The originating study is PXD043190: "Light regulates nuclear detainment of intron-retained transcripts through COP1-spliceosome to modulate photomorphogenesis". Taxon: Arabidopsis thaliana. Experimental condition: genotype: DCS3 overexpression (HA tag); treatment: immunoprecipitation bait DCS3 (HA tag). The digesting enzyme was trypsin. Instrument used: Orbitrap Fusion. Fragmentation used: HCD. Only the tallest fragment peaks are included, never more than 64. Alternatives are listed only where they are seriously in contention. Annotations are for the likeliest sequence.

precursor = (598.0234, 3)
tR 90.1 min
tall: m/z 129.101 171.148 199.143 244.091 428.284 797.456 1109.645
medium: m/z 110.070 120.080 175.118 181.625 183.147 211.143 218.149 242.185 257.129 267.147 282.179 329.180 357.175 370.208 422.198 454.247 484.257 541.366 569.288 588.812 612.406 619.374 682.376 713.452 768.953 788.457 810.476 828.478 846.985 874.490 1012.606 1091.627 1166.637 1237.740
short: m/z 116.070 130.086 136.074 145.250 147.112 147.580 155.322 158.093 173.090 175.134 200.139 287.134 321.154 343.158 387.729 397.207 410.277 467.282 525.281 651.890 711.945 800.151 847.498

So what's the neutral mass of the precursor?
That works out to 1791.048 Da: (m/z − 1.00728) × 3.

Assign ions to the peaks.
147.112 y1+ | 218.149 y2+ | 428.284 y4+ | 541.366 y5+ | 612.406 y6+ | 713.452 y7+ | 828.478 y8+ | 1012.606 y10+ | 1109.645 y11+ | 1237.740 y12+ | 619.374 y12++ | 768.953 y15++ | 797.456 y16++ | 846.985 y17++ | 199.143 b2+ | 129.101 y1-H2O+ | 130.086 y1-NH3+ | 200.139 y2-H2O+ | 410.277 y4-H2O+ | 810.476 y8-H2O+ | 1091.627 y11-H2O+ | 788.457 y16-H2O++ | 171.148 a2+ | 173.090 internal TA | 183.147 internal LP-CO | 211.143 internal LP | 242.185 internal LK | 244.091 internal GDA | 282.179 internal PAL | 343.158 internal VGDA | 357.175 internal GDAL | 397.207 internal PALD | 569.288 internal PALDTA

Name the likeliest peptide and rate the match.
VVGDALKPALDTALPIAK, almost certain

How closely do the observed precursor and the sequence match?
Theoretical m/z 598.0241; mass error -1.2 ppm.

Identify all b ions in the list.
b2.

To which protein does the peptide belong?
Calcium sensing receptor, chloroplastic (CAS, Q9FN48), residues 97 to 114 (not unique: other genes encoding it, 2).